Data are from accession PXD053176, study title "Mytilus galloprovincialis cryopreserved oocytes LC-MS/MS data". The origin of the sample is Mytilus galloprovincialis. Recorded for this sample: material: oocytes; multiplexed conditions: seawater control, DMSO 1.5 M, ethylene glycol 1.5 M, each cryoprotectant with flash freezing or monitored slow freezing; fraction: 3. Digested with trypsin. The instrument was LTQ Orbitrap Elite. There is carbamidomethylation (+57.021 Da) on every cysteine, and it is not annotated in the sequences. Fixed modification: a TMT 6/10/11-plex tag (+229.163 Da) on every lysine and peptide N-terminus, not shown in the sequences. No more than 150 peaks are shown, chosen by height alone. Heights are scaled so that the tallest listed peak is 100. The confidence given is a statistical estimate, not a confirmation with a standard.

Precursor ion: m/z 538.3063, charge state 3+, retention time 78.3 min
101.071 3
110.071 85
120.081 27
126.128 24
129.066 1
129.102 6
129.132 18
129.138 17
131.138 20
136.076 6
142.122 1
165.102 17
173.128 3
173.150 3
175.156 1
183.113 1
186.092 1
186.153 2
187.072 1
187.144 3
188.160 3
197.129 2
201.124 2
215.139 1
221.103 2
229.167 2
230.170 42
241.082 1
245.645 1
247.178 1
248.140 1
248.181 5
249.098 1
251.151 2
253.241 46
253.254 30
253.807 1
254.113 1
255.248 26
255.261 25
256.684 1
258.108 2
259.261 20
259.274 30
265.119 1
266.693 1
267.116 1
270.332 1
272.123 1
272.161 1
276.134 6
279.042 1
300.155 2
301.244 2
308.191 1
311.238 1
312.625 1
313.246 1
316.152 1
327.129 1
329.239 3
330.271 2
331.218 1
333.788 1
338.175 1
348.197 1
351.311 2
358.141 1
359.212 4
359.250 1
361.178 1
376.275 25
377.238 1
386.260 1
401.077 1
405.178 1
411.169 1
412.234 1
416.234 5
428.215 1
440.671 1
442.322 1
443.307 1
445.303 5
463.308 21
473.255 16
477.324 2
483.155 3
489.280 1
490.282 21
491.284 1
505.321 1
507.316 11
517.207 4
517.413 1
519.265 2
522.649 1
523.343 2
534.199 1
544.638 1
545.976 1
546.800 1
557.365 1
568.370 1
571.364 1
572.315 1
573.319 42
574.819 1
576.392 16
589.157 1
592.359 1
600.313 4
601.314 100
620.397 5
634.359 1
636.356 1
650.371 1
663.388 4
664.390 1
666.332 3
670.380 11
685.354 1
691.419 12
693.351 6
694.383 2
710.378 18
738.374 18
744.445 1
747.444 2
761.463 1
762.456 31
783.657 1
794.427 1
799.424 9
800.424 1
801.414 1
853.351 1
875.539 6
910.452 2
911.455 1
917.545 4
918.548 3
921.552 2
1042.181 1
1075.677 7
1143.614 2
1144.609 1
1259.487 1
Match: Q[Deamidated]GGQHIADISK - 99%
Formula: C64[13C]8H119N17[15N]2O22 | Calculated monoisotopic mass: 1611.8986 Da | Matched intensity: 55% | Bonds covered: 10 of 10 | Source protein: Vitellogenin (MGAL_10B083961, A0A8B6F3S5) | Location: 1790-1800 | Observed mass: 1611.897 Da | Order taken from the database: none
What each peak is:
b4: 601.314
Imm-H: 110.071
a4: 573.319
intact tag: 230.170
y5: 762.456
y1: 376.275
reporter ion: 126.128
y2: 463.308
reporter ion: 131.138
b5: 738.374
a5: 710.378
reporter ion: 129.132
reporter ion: 129.138
b3: 473.255
y3: 576.392
y4: 691.419
y6: 875.539
b2: 416.234
b1: 359.212
IS-CO internal: 173.128
Imm-Q: 101.071
b8++: 519.265
IAD internal: 300.155
HI internal: 251.151
IS internal: 201.124
b5-NH3++: 361.178
a1: 331.218
AD internal: 187.072
y5-H2O: 744.445
IS-H2O internal: 183.113
y1-NH3: 359.250
DIS internal: 316.152